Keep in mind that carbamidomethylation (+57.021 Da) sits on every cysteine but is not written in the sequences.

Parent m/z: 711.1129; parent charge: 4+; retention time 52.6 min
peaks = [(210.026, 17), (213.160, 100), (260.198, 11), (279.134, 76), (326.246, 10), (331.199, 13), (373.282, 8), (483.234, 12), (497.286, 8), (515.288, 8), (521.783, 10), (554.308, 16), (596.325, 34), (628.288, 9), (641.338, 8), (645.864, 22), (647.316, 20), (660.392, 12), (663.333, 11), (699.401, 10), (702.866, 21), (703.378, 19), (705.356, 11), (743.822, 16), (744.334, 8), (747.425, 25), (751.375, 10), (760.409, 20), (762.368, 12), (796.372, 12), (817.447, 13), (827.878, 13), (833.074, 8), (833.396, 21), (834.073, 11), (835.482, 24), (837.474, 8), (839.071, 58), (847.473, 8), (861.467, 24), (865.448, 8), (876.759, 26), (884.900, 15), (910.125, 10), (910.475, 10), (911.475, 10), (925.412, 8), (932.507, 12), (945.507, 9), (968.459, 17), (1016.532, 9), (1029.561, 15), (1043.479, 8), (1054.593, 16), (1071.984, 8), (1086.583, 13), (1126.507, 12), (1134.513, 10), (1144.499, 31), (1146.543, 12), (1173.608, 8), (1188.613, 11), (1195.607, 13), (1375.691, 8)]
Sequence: LVIPNRDPTDESKDSSGPANSTADLLK as its M+1 isotope
Probability: 90%
Alternatives: none in contention
Modified residues: none | Elemental formula: C119H198N34O46 | Calculated monoisotopic mass: 2839.4199 Da | From protein: Tensin-1 (TNS1, Q9HBL0) | Residues: 1672-1698 | Protein's organism: Homo sapiens | Neutral mass: 2840.422 Da (M+1 peak)
Fragment matches:
mz,ion
260.198,y2
373.282,y3
660.392,y6
747.425,y7
861.467,y8
932.507,y9
1029.561,y10
515.288,y10(2+)
1086.583,y11
1173.608,y12
1375.691,y14
968.459,y19(2+)
839.071,y24(3+)
876.759,y25(3+)
213.160,b2
326.246,b3
483.234,int PNRD

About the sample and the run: Sample origin: Homo sapiens. Recorded for this sample: material: lung tissue; clinical group: adjacent non-malignant lung tissue; method: nanoLC-MS/MS, Q Exactive Plus, data-dependent, label-free. The protease here was trypsin. Fragment ions were generated by HCD.